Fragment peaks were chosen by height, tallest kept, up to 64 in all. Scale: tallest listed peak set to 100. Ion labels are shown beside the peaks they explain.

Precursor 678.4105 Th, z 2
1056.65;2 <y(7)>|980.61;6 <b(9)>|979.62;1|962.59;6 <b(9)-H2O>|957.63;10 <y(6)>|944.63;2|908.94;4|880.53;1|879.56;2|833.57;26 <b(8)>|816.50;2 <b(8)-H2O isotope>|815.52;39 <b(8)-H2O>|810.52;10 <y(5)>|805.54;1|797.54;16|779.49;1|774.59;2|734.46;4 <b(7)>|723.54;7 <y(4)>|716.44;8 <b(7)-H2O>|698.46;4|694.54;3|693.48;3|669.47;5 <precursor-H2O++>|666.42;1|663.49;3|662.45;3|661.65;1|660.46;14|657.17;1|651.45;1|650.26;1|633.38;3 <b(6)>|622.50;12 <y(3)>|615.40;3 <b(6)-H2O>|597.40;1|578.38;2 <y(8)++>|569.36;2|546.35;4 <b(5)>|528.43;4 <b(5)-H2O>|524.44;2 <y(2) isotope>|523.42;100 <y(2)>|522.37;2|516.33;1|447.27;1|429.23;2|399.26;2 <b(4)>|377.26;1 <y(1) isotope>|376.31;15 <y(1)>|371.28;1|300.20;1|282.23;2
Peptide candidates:
1) VTVVFSTVFK[TMT6plex] (99%)
Modifications: a TMT 6/10/11-plex tag on K10; Formula: C63[13C]4H107N12[15N]O16; Bonds covered: 8 of 9; Organism: Homo sapiens; Residues the ladder does not order: V1-T2

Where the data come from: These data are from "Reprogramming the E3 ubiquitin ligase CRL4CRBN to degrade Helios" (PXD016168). Source species: Homo sapiens. Experimental condition: run type: fraction series; strain: Jurkat; material: cells; health: T-cell acute lymphoblastic leukemia cell line; time: 4 hours; tmt channels: vehicle (DMSO) x3, ALV1 1 µM, ALV2 1 µM; fraction: 17. The proteins had been digested by trypsin. Acquired on Orbitrap Fusion Lumos with CID. Fragments were measured at unit resolution, so match them within 0.5 m/z.